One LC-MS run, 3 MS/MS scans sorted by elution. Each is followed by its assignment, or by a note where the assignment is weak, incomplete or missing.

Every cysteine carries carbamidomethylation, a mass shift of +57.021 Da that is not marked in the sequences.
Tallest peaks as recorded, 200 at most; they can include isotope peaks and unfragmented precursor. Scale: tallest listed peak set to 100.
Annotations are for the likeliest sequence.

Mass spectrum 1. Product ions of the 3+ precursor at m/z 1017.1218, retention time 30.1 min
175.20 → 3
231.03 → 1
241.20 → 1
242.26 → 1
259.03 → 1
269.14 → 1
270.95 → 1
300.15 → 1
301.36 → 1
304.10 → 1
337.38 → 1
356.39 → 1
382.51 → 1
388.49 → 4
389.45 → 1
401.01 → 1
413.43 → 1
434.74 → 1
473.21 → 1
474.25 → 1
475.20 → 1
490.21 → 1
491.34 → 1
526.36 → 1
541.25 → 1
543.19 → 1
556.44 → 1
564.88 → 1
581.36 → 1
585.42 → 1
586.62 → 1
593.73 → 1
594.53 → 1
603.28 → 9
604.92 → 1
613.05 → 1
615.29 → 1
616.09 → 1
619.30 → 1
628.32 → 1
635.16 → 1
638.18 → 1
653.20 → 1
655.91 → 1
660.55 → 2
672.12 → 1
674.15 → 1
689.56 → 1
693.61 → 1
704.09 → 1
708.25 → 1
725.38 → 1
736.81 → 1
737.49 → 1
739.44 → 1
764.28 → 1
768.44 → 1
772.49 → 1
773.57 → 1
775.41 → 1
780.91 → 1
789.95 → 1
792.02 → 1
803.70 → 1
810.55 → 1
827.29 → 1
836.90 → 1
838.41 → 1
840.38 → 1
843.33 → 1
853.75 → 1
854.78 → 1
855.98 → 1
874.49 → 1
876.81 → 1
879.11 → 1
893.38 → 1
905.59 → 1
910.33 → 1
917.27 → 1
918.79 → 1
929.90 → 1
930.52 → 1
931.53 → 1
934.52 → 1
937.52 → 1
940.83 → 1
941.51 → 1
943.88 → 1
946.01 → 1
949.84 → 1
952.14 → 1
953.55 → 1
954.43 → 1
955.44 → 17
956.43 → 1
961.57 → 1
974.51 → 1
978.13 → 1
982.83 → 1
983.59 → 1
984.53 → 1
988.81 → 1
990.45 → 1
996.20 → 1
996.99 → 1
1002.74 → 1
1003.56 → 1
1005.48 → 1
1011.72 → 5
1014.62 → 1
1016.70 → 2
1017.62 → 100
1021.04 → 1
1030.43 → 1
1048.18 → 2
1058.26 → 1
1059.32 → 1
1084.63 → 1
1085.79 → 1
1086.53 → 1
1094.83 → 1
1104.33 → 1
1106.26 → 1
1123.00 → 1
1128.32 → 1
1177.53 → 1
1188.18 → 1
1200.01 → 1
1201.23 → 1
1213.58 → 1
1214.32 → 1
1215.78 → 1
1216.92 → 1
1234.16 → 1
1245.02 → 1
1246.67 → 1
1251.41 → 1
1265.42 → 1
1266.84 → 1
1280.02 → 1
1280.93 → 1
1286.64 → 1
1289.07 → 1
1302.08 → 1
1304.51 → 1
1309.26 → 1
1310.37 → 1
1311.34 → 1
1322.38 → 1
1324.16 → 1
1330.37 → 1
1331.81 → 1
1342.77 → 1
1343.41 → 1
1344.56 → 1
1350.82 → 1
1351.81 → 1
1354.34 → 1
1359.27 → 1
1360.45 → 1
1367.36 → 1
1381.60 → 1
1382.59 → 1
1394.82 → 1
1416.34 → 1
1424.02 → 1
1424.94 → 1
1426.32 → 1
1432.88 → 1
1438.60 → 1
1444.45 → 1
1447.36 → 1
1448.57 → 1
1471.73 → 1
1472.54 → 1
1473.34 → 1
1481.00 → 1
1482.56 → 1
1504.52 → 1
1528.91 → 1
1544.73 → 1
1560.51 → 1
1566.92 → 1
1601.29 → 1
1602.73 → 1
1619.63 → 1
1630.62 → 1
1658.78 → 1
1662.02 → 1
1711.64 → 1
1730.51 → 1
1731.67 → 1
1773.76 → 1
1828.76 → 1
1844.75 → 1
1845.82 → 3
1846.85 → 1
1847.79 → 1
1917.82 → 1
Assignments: 175.20 is y1 +R, 490.21 is y4 +TTI, 619.30 is y5 +E, 775.41 is y6 +R, 388.49 is y6^2+, 474.25 is y8^2+ +GD, 603.28 is y10^2+ +Q(+0.98)E, 660.55 is y11^2+ +D, 725.38 is y12^2+ +E, 789.95 is y13^2+ +E, 983.59 is y16^2+ +EEE, 1048.18 is y17^2+ +E, 300.15 is b3 +ADL, 955.44 is b8, 1084.63 is b9 +E, 1213.58 is b10 +E, 1471.73 is b12 +EE, 1844.75 is b15 +EED, 1381.60 is b23^2+, 937.52 is b8-H2O, 956.43 is b8 iso1, 1472.54 is b12 iso1
Putative peptide: ADLLQREEEEEEEEDQ(+0.98)EGDRETTIR, probable, 85%
Mods: deamidation on Q16
Elemental formula: C121H193N35O57
Precursor mass error: +5.1 ppm

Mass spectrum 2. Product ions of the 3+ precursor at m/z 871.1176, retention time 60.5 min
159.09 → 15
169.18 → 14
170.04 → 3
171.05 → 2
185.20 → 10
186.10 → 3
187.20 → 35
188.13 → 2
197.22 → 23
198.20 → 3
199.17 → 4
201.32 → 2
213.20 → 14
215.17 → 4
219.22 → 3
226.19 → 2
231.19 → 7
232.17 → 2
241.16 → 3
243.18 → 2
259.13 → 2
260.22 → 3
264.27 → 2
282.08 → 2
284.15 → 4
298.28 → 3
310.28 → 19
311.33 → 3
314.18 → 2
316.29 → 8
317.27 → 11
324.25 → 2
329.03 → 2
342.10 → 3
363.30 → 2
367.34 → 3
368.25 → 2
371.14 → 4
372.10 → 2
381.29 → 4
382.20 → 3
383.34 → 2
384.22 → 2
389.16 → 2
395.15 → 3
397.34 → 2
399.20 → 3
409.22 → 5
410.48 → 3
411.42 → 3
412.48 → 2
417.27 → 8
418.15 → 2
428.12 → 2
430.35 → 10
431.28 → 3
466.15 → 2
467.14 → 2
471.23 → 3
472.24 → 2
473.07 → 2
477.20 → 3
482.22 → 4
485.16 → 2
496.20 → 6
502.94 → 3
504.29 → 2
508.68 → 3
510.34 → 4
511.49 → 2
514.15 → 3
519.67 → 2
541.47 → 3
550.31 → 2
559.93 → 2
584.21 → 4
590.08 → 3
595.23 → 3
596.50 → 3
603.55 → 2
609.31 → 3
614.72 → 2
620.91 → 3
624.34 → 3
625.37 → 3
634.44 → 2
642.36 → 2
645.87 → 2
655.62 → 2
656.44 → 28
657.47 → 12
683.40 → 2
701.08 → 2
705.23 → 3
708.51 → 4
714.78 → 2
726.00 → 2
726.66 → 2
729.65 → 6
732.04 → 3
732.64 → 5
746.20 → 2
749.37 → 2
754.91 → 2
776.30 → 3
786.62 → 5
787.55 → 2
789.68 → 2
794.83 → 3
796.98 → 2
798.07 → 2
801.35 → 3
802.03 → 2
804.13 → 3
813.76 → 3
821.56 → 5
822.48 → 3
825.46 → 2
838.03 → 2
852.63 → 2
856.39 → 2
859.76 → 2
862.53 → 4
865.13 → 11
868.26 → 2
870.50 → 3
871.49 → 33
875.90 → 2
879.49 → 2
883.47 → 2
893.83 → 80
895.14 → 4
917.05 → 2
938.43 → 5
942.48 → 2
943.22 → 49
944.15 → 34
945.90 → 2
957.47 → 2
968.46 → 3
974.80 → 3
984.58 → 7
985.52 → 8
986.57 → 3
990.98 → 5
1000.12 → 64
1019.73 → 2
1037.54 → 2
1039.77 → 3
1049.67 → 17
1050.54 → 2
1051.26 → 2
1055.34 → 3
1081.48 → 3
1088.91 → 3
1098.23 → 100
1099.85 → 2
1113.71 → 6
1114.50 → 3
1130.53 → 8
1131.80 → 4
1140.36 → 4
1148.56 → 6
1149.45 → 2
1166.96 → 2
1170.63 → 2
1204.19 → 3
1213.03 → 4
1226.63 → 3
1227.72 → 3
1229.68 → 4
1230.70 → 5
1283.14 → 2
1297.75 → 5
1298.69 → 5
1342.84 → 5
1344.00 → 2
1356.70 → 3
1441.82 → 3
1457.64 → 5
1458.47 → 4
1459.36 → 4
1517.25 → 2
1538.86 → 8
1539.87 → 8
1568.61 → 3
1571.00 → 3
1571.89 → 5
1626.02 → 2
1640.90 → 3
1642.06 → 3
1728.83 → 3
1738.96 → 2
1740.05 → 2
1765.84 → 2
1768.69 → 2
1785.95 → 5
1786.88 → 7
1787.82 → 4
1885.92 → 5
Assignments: no assignments
Putative peptide: no confident match

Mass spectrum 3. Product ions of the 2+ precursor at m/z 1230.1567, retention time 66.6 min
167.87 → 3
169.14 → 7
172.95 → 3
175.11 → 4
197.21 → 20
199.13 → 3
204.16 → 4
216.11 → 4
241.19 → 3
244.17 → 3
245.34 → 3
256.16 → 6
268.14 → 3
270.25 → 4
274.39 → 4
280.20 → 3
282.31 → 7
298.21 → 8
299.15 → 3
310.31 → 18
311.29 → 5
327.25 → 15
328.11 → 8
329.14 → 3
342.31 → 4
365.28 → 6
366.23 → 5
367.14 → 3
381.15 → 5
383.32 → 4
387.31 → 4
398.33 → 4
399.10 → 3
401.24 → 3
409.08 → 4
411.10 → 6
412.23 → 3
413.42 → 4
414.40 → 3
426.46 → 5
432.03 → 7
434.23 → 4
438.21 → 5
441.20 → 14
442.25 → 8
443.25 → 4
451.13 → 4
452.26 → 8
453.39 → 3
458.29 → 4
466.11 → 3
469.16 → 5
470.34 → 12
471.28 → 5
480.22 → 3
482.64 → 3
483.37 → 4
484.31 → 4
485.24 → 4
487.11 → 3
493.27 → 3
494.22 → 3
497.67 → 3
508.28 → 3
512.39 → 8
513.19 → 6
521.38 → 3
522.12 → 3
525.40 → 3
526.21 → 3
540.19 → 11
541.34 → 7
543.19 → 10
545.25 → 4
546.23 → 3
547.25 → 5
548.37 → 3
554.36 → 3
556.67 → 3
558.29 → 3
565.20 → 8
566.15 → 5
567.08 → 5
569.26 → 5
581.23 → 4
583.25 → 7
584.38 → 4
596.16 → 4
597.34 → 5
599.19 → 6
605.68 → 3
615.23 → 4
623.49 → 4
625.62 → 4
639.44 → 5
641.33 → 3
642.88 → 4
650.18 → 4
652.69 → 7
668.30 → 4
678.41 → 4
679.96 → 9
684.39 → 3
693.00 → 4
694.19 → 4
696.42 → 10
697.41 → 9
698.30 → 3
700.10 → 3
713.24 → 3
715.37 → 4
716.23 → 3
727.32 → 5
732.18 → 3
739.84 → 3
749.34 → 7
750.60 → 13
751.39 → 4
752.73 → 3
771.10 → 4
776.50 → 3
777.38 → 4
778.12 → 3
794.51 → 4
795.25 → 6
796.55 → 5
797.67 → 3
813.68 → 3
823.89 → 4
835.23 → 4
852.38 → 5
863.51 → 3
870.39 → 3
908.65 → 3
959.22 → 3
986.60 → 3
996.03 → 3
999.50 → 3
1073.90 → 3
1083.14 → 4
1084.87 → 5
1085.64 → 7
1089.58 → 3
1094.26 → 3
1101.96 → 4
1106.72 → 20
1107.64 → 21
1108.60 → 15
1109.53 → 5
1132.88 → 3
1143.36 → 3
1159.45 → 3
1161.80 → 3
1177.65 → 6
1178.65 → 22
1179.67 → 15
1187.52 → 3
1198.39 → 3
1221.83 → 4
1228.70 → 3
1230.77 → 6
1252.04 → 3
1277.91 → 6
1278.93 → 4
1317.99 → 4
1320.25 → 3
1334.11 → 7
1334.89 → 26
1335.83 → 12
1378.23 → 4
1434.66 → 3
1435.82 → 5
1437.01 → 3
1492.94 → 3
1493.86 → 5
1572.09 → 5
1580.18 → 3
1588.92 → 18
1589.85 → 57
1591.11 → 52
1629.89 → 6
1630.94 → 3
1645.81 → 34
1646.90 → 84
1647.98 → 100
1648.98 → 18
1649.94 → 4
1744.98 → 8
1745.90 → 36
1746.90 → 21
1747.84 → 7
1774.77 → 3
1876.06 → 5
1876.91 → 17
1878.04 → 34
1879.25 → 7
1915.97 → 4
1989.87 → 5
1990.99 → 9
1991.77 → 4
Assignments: 175.11 is y1 +R, 750.60 is y6, 863.51 is y7 +I, 1107.64 is y9 +PF, 1178.65 is y10 +A, 1435.82 is y13 +TGV, 1589.85 is y15 +PG, 1646.90 is y16 +G, 1745.90 is y17 +V, 1876.91 is y18 +M, 470.34 is b5, 1089.58 is y9-H2O, 1629.89 is y16-NH3, 256.16 is b3-H2O, 452.26 is b5-H2O, 696.42 is b7-H2O, 1334.89 is y12 or b15-H2O, 453.39 is b5-H2O iso1, 471.28 is b5 iso1, 1108.60 is y9 iso1, 1179.67 is y10 iso1, 1437.01 is y13 iso1, 1630.94 is y16-NH3 iso1, 1647.98 is y16 iso1, 1746.90 is y17 iso1
Putative peptide: ATTPVIMVGPGTGVAPFIGFIQ(+0.98)ER, outside chance, 30%

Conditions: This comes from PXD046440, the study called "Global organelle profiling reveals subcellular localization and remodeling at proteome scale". The study covers Homo sapiens and Human coronavirus OC43. Experimental condition: strain: HEK293; material: cells. Digest: trypsin. Instrument: Orbitrap Fusion Lumos, HCD. Expect fragment mass errors of up to 0.5 m/z.